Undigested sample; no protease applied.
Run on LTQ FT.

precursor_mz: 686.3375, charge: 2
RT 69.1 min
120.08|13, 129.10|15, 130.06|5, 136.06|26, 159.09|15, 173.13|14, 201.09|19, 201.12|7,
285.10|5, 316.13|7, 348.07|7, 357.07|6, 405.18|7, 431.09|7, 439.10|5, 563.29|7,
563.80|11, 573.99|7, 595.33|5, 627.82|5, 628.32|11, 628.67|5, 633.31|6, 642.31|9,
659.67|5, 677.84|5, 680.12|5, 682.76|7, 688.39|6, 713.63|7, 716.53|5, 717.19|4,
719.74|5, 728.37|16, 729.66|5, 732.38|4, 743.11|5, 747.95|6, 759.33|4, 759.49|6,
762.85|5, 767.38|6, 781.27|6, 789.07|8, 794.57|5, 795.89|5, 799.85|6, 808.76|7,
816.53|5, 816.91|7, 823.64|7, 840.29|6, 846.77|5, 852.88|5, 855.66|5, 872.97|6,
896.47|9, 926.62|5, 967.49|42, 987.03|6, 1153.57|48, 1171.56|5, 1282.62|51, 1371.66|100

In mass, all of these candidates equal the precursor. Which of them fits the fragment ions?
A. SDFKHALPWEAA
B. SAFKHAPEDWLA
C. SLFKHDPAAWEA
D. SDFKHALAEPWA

C, i.e. SLFKHDPAAWEA. Matches (b and y ions) = 2 for A, 1 for B, 9 for C and 1 for D.

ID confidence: 99%
Annotated peaks: 1371.66 (precursor+), 1282.62 (b11+), 1153.57 (b10+), 967.49 (b9+), 201.09 (y2-H2O+), 728.37 (b6+), 159.09 (immonium W), 173.13 (a2+), 120.08 (immonium F), 896.47 (b8+), 201.12 (b2+), 405.18 (y3+), 633.31 (b11-NH3++), 677.84 (precursor-NH3++), 595.33 (b5-H2O+), 1171.56 (y10+), 759.33 (y7+)